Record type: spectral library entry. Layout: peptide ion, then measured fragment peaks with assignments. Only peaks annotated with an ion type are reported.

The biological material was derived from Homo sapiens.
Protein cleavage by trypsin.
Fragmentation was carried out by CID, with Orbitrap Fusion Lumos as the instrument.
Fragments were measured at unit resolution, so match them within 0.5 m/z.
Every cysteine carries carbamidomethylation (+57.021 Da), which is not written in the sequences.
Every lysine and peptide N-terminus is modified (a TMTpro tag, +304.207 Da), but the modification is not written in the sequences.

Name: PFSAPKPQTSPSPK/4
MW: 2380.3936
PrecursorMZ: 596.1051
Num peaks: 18
274.8 12 y2++
366.8 40 y4++
410.2 10 y5++
451.5 4 y1+
548.4 23 y2+
559.1 24 y10+++
564.5 16 y8-H2O++
573.6 41 y8++
582.8 12 y11+++
612.1 14 y12+++
619.0 100 b6++
707.4 12 b4+
714.5 5 y4-H2O+
732.4 29 y4+
733.4 5 y4+ M+1
782.1 8 b9++
819.4 3 y5+
825.6 72 b10++
Probability correct: 99%

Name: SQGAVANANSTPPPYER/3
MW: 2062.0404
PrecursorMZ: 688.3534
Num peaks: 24
379.9 23 y6++
502.3 22 b8++ or b2-H2O+
559.4 17 b9++
564.3 4 y4+
602.9 17 b10++
623.4 2 y11++
644.5 100 b11-H2O++
653.5 19 b11++
661.3 12 y5+
682.4 10 parent-H2O+++
747.4 6 b5+
758.3 77 y6+
759.5 15 y6+ M+1
818.4 5 b6+
859.3 10 y7+
860.4 3 y7+ M+1
880.6 5 b15++
932.4 3 b7+
945.0 2 b16++
946.4 6 y8+
1003.5 3 b8+
1060.6 2 y9+
1305.7 11 b11+
1306.5 4 b11+ M+1
Probability correct: 99%